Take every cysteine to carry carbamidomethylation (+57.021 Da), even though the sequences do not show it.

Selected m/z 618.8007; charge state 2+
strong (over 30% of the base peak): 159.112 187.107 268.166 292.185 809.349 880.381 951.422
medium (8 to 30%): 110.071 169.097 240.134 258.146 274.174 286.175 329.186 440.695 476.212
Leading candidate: VSVAAGSEEDHK(+8.01)
ID confidence: 90%
Runners-up: none close
Formula: C44[13C]6H81N13[15N]2O21
Theoretical neutral mass: 1235.5873 Da
Error: -0.4 ppm
Explained intensity: 98%
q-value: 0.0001
Source protein: DNA-directed RNA polymerase I subunit RPA49 (POLR1E, Q9GZS1)
Protein positions: 384-395
Observed mass: 1235.587 Da
Order not shown by the fragments: V1-S2, G6-D10, H11-K12
Identified fragments: y2 = 292.185; y7 = 809.349; y8 = 880.381; y8++ = 440.695; y9 = 951.422; y9++ = 476.212; b2 = 187.107; b3 = 286.175; y2-H2O = 274.174; b2-H2O = 169.097; b3-H2O = 268.166; a2 = 159.112; int. SVA-H2O = 240.134; int. SVA = 258.146; imm. H = 110.071

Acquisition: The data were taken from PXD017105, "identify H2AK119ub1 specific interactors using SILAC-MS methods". In terms of species, the sample is from Homo sapiens. The sample: strain: HEK293T; material: nuclear extract pull-down; extract: mononucleosome pull-down, in-gel digest; bait: H2AK119ub1 mononucleosome and unmodified H2A mononucleosome mixed. Proteolysis: trypsin. Measured on Q Exactive (HCD).